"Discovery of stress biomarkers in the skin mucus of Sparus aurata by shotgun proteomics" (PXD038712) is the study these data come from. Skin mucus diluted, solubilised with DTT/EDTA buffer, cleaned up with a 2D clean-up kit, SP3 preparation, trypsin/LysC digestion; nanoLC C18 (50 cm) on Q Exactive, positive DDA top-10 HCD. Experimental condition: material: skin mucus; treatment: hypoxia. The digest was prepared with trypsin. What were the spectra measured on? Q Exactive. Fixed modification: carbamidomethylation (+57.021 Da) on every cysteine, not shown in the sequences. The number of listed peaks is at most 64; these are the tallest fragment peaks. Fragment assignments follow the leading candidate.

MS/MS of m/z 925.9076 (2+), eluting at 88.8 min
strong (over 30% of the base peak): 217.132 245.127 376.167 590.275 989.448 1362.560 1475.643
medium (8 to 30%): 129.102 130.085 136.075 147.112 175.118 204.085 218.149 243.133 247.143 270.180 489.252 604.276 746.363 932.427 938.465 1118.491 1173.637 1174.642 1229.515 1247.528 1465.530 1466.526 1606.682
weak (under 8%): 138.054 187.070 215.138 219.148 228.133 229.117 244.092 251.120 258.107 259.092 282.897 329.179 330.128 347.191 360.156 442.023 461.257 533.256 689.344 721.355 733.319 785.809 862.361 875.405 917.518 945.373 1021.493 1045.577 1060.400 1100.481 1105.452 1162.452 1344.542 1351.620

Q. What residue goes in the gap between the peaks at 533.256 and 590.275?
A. The gap is 57.019, which matches glycine (G), residue mass 57.021.

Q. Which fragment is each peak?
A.
| m/z | ion |
|---|---|
| 147.112 | y1 +K |
| 218.149 | y2 +A |
| 347.191 | y3 +E |
| 533.256 | y5 +GE |
| 590.275 | y6 +G |
| 689.344 | y7 +V |
| 746.363 | y8 +G |
| 875.405 | y9 +E |
| 932.427 | y10 +G |
| 989.448 | y11 +G |
| 1118.491 | y12 +E |
| 1247.528 | y13 +E |
| 1362.560 | y14 +D |
| 1475.643 | y15 +L |
| 1606.682 | y16 +M |
| 245.127 | b2 +PF |
| 376.167 | b3 +M |
| 489.252 | b4 +L |
| 604.276 | b5 +D |
| 733.319 | b6 +E |
| 862.361 | b7 +E |
| 1105.452 | b10 +GGE |
| 129.102 | y1-H2O |
| 130.085 | y1-NH3 |
| 329.179 | y3-H2O |
| 1100.481 | y12-H2O |
| 1229.515 | y13-H2O |
| 1344.542 | y14-H2O |
| 217.132 | a2 |
| 461.257 | a4 |
| 187.070 | int. EG |
| 229.117 | int. LD |
| 244.092 | int. EGG |
| 259.092 | int. EE |
| 330.128 | int. EEA |
| 360.156 | int. MLD |

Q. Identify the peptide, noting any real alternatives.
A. PFMLDEEGGEGVGGEEAK
How sure: almost certain, 99%
Next best: nothing close

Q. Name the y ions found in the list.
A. y1, y2, y3, y5, y6, y7, y8, y9, y10, y11, y12, y13, y14, y15 and y16.